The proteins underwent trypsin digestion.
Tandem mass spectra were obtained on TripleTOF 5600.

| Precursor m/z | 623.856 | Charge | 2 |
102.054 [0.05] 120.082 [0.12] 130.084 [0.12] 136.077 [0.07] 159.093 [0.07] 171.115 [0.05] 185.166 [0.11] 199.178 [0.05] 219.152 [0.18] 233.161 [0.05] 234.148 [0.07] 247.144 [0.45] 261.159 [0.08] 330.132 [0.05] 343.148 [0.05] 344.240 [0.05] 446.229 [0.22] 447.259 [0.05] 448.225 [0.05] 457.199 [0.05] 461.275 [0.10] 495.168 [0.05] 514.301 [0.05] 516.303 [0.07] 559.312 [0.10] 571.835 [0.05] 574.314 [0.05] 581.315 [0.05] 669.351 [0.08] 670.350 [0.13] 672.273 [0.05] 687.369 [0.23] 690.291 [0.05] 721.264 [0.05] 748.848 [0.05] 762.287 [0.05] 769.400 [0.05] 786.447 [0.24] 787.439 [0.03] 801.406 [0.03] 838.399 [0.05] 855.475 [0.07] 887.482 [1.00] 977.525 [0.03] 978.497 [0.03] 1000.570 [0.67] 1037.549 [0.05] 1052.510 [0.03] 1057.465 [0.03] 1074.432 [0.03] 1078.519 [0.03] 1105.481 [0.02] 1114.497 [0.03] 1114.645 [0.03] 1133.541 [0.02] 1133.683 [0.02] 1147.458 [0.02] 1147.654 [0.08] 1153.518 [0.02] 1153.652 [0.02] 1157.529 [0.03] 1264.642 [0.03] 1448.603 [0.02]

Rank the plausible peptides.
1) VFITVQLPDSK (very strong, 99%)

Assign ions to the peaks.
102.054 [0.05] [n/a] 120.082 [0.12] [immonium F] 130.084 [0.12] [y1-17] 136.077 [0.07] [n/a] 159.093 [0.07] [n/a] 171.115 [0.05] [n/a] 185.166 [0.11] [n/a] 199.178 [0.05] [n/a] 219.152 [0.18] [a2] 233.161 [0.05] [n/a] 234.148 [0.07] [y2] 247.144 [0.45] [b2] 261.159 [0.08] [int(FI)] 330.132 [0.05] [n/a] 343.148 [0.05] [n/a] 344.240 [0.05] [n/a] 446.229 [0.22] [y4] 447.259 [0.05] [n/a] 448.225 [0.05] [n/a] 457.199 [0.05] [n/a] 461.275 [0.10] [b4] 495.168 [0.05] [n/a] 514.301 [0.05] [n/a] 516.303 [0.07] [n/a] 559.312 [0.10] [y5] 571.835 [0.05] [n/a] 574.314 [0.05] [y10^2+] 581.315 [0.05] [n/a] 669.351 [0.08] [y6-18] 670.350 [0.13] [y6-17] 672.273 [0.05] [n/a] 687.369 [0.23] [y6] 690.291 [0.05] [n/a] 721.264 [0.05] [n/a] 748.848 [0.05] [n/a] 762.287 [0.05] [n/a] 769.400 [0.05] [y7-17] 786.447 [0.24] [y7] 787.439 [0.03] [n/a] 801.406 [0.03] [n/a] 838.399 [0.05] [n/a] 855.475 [0.07] [n/a] 887.482 [1.00] [y8] 977.525 [0.03] [n/a] 978.497 [0.03] [n/a] 1000.570 [0.67] [y9] 1037.549 [0.05] [n/a] 1052.510 [0.03] [n/a] 1057.465 [0.03] [n/a] 1074.432 [0.03] [n/a] 1078.519 [0.03] [n/a] 1105.481 [0.02] [n/a] 1114.497 [0.03] [n/a] 1114.645 [0.03] [n/a] 1133.541 [0.02] [n/a] 1133.683 [0.02] [n/a] 1147.458 [0.02] [n/a] 1147.654 [0.08] [y10] 1153.518 [0.02] [n/a] 1153.652 [0.02] [n/a] 1157.529 [0.03] [n/a] 1264.642 [0.03] [n/a] 1448.603 [0.02] [n/a]